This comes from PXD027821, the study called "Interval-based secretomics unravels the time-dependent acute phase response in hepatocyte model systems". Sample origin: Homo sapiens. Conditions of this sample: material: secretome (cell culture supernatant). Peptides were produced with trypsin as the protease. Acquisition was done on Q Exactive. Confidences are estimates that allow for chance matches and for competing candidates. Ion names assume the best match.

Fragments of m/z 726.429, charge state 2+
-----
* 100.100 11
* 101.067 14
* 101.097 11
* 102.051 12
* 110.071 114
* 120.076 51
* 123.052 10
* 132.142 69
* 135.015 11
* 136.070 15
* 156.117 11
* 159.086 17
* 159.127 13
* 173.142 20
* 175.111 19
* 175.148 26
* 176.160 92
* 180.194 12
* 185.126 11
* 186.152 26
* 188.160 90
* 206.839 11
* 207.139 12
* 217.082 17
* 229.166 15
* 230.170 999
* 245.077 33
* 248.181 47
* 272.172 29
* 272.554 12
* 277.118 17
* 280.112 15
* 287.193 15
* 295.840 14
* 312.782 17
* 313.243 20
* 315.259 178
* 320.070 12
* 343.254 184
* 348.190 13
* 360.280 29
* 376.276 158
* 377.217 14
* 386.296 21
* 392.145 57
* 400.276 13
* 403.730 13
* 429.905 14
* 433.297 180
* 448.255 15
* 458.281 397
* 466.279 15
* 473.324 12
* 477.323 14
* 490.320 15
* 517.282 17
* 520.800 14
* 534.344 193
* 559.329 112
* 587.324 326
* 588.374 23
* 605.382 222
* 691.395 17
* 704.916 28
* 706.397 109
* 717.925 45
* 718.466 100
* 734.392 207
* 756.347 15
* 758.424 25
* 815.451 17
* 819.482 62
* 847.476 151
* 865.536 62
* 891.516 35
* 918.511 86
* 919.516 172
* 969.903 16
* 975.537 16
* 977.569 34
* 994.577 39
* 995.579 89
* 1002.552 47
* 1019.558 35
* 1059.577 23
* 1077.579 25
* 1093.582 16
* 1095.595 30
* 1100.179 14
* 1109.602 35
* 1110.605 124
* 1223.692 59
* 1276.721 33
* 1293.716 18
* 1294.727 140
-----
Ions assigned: 376.28 y1, 433.30 y2, 534.34 y3, 605.38 y4, 718.47 y5, 865.54 y6, 994.58 y7, 1109.60 y8, 343.25 b1, 458.28 b2, 587.32 b3, 734.39 b4, 847.48 b5, 918.51 b6, 1019.56 b7, 315.26 a1, 559.33 a3, 706.40 a4, 819.48 a5, 217.08 int(DE-CO), 245.08 int(DE), 277.12 int(EF), 392.15 int(DEF), 230.17 tag ion
Sequences that fit:
1. [TMT6plex]-IDEFLATGK[TMT6plex] - near certain
PTMs: a TMT 6/10/11-plex tag on the N-terminus and a TMT 6/10/11-plex tag on K9 | Molecular formula: C61[13C]8H112N12[15N]2O19 | Matched intensity: 65% | From protein: DNA polymerase beta (POLB, P06746) | Position in protein: 73-81 | Species: Homo sapiens